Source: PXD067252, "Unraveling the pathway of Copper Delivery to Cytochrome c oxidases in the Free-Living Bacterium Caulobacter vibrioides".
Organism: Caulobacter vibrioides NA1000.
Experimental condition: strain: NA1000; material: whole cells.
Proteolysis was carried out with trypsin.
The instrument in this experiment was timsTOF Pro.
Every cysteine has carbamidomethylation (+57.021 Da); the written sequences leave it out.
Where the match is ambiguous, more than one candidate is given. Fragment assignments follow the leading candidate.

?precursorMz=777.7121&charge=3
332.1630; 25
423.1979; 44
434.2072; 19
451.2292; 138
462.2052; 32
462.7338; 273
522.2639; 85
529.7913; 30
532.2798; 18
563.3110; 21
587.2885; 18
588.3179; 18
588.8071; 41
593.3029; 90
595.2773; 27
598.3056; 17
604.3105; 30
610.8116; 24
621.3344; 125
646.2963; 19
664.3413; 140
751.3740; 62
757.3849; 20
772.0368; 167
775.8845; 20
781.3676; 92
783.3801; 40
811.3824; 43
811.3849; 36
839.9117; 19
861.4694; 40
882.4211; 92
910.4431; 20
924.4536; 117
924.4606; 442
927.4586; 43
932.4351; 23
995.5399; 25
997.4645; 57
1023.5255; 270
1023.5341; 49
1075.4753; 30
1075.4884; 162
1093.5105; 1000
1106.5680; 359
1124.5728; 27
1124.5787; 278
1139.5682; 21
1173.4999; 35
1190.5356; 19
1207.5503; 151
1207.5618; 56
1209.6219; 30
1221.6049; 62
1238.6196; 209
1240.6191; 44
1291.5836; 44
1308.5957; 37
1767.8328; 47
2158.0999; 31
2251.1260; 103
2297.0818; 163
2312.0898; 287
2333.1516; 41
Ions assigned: 451.2292 y3 +FER; 621.3344 y5 +GL; 781.3676 y6 +C; 882.4211 y7 +T; 1093.5105 y9 +PN; 1207.5503 y10 +N; 1308.5957 y11 +T; 423.1979 b4; 522.2639 b5 +V; 593.3029 b6 +A; 664.3413 b7 +A; 924.4606 b9 +IM[Oxidation]; 462.7338 b9(2+); 1023.5255 b10 +V; 1124.5787 b11 +T; 1238.6196 b12 +N; 775.8845 b15(2+) +PNT; 434.2072 y3-NH3; 604.3105 y5-NH3; 1075.4884 y9-H2O; 1190.5356 y10-NH3; 595.2773 y10-H2O(2+); 1291.5836 y11-NH3; 646.2963 y11-NH3(2+); 1106.5680 b11-H2O; 610.8116 b12-H2O(2+); 932.4351 b18-NH3(2+); 995.5399 a10; 772.0368 precursor-NH3(3+); 332.1630 int(AIM[Oxidation])
Proposed sequence: LGDHVAAIM[Oxidation]VTNPNTCGLFER
Chance of being right: 0.98
Molecular formula: C99H159N29O32S2; Error: -0.1 ppm; Intensity explained: 72%; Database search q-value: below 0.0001; From protein: Probable glycine dehydrogenase (decarboxylating) subunit 2 (gcvPB, Q9A354); Residues whose order the peaks leave open: L1-H4, I8-M9, P13-N14, G17-L18, F19-R21